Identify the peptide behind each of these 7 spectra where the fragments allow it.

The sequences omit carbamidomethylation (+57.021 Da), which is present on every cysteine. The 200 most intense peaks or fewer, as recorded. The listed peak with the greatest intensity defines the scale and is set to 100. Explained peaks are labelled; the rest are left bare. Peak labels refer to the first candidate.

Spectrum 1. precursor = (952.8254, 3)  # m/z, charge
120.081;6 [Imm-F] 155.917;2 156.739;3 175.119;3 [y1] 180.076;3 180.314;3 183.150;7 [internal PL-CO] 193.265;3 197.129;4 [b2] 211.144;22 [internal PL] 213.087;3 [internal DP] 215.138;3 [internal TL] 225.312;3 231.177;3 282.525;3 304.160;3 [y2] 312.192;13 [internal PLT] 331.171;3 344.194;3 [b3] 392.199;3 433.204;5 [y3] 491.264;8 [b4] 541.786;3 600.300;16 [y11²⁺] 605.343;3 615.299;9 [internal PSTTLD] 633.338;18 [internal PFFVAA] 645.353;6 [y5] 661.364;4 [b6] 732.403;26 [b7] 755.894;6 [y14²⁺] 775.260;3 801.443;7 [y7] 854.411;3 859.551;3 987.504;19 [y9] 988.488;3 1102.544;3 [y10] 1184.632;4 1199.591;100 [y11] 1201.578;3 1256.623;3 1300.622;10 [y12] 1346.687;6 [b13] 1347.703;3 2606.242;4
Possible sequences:
* VPFFVAAPSTTLDPLTPDGEGVVIEER (confident)
Cleavages seen: 15 of 26

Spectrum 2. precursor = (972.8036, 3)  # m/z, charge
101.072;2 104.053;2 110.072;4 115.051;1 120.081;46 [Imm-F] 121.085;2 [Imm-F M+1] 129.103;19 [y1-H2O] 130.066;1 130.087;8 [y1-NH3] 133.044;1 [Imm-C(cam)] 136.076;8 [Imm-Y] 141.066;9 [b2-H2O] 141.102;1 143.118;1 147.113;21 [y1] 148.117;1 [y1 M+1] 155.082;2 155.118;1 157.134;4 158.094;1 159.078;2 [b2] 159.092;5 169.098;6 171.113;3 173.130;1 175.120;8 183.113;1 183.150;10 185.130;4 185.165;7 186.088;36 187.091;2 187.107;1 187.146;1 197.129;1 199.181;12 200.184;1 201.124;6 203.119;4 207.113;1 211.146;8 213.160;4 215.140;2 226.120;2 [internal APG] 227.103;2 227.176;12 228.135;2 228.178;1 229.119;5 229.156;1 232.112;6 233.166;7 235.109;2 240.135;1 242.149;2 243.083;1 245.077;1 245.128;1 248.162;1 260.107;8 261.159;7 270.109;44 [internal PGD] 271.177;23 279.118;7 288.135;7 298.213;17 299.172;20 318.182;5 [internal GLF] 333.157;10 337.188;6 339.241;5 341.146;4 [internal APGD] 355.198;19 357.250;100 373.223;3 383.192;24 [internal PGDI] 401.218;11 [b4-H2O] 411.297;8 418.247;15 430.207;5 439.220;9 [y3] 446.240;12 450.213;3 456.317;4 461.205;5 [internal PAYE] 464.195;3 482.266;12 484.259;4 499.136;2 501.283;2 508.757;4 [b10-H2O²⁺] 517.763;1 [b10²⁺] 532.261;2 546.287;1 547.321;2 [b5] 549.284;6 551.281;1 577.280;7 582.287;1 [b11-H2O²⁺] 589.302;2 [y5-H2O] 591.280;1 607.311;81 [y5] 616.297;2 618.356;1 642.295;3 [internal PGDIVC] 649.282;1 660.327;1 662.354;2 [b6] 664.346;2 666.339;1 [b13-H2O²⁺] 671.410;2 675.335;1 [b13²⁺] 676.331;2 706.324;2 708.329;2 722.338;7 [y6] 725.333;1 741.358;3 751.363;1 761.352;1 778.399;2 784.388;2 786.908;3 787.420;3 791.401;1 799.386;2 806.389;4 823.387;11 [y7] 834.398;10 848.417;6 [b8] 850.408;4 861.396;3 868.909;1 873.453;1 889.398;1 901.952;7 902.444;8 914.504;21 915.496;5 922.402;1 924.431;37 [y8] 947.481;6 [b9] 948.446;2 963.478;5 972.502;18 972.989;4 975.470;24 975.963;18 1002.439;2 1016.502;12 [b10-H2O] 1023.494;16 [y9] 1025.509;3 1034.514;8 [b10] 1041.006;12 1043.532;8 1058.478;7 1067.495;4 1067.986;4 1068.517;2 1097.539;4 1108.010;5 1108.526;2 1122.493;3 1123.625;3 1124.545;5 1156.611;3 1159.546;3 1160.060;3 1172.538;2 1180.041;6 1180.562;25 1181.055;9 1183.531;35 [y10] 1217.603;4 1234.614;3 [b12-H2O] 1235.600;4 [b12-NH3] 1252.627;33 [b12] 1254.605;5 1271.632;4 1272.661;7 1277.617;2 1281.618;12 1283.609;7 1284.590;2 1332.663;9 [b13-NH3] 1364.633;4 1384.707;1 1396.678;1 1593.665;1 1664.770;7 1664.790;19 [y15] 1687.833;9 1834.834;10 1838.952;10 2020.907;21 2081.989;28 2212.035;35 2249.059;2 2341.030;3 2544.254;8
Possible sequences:
* TGLFKDGEVSFAPGDIVCVTTDPAYEK (fairly confident)
Cleavages seen: 16 of 26

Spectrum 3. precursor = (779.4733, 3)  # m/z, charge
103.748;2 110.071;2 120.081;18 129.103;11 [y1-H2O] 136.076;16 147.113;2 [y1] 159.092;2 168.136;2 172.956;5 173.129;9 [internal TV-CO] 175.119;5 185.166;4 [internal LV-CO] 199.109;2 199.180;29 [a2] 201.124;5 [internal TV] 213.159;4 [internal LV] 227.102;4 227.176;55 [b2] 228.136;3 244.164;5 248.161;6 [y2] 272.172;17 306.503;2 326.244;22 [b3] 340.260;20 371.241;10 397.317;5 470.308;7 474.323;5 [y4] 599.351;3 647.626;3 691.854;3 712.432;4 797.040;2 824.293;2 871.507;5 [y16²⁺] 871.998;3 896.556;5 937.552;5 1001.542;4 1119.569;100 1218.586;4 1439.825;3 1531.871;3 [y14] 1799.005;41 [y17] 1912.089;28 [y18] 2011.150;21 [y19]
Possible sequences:
* ILVVLGPLGDKTVLESLDLLTK (fairly confident)
Cleavages seen: 9 of 21

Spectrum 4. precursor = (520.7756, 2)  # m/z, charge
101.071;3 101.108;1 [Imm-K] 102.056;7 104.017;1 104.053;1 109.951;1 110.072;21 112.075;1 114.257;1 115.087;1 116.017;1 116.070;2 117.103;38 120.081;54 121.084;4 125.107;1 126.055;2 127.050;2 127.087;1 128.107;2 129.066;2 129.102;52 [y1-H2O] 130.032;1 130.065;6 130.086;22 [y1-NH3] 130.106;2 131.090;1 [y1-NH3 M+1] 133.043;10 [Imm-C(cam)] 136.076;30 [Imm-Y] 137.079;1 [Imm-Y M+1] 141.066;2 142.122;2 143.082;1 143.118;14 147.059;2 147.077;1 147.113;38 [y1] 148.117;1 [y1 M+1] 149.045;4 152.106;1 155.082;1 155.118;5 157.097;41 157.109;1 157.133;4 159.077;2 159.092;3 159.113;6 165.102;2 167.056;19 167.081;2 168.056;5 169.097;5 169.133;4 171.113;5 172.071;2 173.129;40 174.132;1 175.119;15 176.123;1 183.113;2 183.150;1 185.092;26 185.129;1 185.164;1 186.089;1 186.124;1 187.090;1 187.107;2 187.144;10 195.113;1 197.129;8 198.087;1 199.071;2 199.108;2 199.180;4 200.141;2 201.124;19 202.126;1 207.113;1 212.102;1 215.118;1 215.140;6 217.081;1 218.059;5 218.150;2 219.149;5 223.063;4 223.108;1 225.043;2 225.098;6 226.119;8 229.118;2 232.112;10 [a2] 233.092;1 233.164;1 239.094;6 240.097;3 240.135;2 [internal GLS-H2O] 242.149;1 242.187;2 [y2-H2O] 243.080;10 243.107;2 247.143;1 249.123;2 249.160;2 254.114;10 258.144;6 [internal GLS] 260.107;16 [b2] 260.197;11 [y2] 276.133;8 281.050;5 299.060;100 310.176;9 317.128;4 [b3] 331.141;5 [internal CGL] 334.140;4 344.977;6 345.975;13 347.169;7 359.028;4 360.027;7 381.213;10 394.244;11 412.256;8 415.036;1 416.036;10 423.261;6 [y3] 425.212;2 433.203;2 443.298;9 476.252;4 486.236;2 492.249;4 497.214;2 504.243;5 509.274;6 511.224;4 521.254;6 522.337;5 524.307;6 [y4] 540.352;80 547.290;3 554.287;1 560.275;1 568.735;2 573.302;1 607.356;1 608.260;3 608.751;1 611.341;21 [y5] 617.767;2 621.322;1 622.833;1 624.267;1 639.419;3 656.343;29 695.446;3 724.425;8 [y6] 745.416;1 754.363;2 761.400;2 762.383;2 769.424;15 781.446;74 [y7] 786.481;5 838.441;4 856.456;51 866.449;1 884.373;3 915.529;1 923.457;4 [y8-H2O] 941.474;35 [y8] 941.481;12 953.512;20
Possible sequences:
* VCGLSTYLK (confident)
Cleavages seen: 8 of 8

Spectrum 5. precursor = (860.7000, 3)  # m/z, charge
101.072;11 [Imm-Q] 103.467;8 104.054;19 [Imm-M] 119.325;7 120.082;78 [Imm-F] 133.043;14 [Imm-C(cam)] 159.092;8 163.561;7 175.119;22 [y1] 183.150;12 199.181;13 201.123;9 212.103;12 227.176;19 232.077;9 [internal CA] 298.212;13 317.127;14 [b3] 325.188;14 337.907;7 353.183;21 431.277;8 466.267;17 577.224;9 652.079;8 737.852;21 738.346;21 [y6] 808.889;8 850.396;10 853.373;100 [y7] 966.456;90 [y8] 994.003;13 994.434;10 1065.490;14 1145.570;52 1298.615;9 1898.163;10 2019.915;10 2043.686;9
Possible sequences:
* MGQPDDFQSFMCAVIDETAFDR (tentative)

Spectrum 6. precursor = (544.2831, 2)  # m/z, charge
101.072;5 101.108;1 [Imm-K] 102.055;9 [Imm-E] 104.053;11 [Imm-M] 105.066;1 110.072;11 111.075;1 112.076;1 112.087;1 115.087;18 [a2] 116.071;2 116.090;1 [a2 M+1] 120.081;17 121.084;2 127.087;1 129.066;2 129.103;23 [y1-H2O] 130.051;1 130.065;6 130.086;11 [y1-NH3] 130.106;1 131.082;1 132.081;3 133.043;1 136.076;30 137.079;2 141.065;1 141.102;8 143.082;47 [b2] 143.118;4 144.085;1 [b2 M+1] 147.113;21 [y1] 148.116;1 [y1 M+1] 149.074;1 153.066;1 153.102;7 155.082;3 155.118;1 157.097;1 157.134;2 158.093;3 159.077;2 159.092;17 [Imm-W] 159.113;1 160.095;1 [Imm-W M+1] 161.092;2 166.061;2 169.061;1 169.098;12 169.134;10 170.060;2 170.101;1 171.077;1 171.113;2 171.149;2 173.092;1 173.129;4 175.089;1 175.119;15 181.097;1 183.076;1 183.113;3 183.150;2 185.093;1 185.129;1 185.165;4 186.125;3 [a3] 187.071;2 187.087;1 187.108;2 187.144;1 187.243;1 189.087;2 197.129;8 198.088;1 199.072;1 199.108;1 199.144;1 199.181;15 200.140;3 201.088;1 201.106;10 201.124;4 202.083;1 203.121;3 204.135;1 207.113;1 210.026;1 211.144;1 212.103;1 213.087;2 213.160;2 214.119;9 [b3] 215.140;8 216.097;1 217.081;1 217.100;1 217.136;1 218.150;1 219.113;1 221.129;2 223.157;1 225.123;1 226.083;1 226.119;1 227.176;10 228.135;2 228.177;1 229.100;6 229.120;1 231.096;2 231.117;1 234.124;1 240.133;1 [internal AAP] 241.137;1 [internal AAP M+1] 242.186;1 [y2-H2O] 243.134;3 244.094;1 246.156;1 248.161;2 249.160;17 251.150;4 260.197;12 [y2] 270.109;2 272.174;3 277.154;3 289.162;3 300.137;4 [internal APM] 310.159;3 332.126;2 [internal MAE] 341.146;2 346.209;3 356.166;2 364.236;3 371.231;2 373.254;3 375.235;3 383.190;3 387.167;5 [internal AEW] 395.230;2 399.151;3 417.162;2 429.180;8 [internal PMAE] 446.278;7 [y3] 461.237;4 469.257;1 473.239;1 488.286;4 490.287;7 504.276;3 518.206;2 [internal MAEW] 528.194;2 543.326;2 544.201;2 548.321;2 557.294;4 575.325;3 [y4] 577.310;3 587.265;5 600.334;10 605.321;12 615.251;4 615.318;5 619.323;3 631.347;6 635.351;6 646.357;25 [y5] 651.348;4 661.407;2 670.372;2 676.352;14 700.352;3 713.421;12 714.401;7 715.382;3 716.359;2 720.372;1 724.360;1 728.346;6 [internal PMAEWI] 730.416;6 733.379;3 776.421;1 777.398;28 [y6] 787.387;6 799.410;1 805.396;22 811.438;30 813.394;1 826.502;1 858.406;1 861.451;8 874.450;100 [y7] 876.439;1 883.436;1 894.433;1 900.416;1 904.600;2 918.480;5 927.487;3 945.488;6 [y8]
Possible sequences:
* AAAPMAEWIK (confident)
Cleavages seen: 8 of 9

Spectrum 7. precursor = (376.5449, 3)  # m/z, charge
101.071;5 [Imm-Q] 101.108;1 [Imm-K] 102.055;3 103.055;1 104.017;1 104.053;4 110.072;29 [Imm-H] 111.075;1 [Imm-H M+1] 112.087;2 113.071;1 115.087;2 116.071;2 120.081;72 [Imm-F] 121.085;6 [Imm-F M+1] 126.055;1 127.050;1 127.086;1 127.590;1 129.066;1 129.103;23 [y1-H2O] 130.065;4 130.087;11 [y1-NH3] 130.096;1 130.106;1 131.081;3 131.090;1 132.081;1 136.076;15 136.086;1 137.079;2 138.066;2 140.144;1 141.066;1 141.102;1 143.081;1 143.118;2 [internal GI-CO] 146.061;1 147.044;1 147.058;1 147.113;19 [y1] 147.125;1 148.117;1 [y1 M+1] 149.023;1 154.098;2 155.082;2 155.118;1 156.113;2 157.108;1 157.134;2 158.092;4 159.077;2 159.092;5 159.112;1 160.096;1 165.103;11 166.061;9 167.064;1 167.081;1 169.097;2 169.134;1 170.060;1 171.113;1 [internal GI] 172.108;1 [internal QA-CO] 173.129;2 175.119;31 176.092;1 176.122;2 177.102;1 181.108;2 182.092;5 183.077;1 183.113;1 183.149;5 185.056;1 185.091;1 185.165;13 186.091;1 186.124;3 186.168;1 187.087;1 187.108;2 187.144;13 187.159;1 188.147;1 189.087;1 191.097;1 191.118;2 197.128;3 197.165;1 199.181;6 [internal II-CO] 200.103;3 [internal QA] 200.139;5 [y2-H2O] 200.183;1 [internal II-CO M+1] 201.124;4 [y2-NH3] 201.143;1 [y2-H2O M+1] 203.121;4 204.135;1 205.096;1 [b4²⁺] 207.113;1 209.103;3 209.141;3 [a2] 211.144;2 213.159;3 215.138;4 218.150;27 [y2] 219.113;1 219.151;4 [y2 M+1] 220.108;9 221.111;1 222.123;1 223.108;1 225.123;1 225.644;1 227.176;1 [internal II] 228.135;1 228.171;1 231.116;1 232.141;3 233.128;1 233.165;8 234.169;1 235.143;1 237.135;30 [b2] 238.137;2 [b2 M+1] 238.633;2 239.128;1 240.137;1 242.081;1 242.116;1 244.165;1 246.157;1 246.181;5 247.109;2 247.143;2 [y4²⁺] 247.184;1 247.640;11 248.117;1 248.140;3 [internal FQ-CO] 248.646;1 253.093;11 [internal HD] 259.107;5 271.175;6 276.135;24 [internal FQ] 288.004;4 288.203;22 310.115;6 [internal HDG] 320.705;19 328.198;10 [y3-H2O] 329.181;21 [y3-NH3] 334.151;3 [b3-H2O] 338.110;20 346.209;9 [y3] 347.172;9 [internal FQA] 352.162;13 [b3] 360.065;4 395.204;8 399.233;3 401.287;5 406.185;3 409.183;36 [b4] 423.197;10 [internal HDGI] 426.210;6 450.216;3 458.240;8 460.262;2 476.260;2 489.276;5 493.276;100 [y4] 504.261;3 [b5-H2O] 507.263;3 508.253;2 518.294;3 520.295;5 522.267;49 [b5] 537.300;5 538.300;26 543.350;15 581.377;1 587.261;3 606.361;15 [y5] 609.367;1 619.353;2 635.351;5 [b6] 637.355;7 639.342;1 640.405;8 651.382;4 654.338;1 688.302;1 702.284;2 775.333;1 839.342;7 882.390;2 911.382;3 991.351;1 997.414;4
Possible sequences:
* VHDGIIFQAK (confident)
Cleavages seen: 8 of 9

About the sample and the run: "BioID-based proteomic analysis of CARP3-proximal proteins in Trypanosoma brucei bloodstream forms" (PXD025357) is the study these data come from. The material is from Trypanosoma brucei. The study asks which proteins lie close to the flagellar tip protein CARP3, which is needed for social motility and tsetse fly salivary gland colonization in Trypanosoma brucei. Digest: trypsin. Acquisition instrument: Q Exactive. Fragment m/z values are singly charged equivalents where a charge could be assigned, and as recorded otherwise.